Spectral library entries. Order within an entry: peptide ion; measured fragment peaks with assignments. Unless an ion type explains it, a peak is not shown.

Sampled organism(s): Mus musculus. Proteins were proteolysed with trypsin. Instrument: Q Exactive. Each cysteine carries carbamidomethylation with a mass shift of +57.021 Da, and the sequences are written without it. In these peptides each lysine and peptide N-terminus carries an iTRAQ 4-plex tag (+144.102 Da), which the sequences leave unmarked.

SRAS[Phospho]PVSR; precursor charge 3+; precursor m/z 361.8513
112.09 336 (imm R-17),
145.11 375 (tag ion),
158.09 293 (y1-17),
175.12 786 (y1),
194.63 757 (b2^2),
229.64 108 (y4^2),
230.14 103 (b3^2),
245.12 181 (y2-17),
262.15 438 (y2),
264.65 999 (b4-98^2),
313.18 226 (b5-98^2),
329.19 868 (parent-98^3),
371.22 69 (b2-17),
442.25 78 (b3-17),
458.27 758 (y4)
P(correct): 99%

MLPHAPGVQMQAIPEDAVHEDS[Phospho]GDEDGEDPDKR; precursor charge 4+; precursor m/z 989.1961
101.07 258 (imm Q),
102.06 67 (imm E),
104.05 63 (imm M),
110.07 527 (imm H),
141.10 50 (internal-AP-28),
145.11 185 (tag ion),
155.08 208 (internal-PG),
169.10 45 (internal-AP),
175.12 291 (y1),
199.11 51 (internal-PE-28),
200.10 45 (internal-QA),
207.12 129 (internal-PH-28),
224.16 334 (y2^2),
226.12 126 (internal-APG),
227.10 50 (internal-PE),
235.12 371 (internal-PH),
254.15 124 (internal-PGV),
260.11 141 (internal-QM),
267.11 55 (internal-HE),
276.15 138 (b1),
306.16 122 (internal-PHA),
312.18 57 (b4^2),
330.20 186 (y4^2),
331.14 110 (internal-MQA),
342.13 310 (internal-PED),
347.70 135 (b5^2),
382.21 263 (internal-PGVQ),
388.16 59 (internal-QMQ),
389.23 344 (b2),
413.17 143 (internal-PEDA),
424.73 145 (b7^2),
447.32 999 (y2),
474.27 192 (b8^2),
480.75 66 (y7^2),
512.24 58 (internal-PEDAV),
538.30 767 (b9^2),
595.35 212 (a4),
603.82 235 (b10^2),
623.35 452 (b4),
641.31 64 (internal-PGVQMQ),
641.38 61 (y4-18),
649.29 112 (internal-PEDAVH),
659.34 43 (b11-17^2),
659.40 954 (y4),
666.39 156 (a5),
667.85 437 (b11^2),
694.38 789 (b5),
703.37 243 (b12^2),
913.88 110 (y15-98^2),
947.52 118 (b8),
960.48 135 (y7),
963.41 49 (y16-98^2),
1075.59 48 (b9),
1169.49 161 (y20-98^2),
1204.56 113 (y9)
P(correct): 99%

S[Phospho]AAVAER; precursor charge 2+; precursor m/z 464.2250
102.06 93 (imm E),
112.09 213 (imm R-17),
145.11 110 (tag ion),
157.11 30 (y1-18),
158.09 184 (y1-17),
175.12 999 (y1),
284.11 77 (a1),
285.17 79 (b2-98),
287.14 98 (y2-17),
304.16 30 (y2),
312.11 89 (b1),
415.24 414 (parent-98^2),
526.31 112 (b5-98),
545.30 36 (y5),
616.34 321 (y6)
P(correct): 95%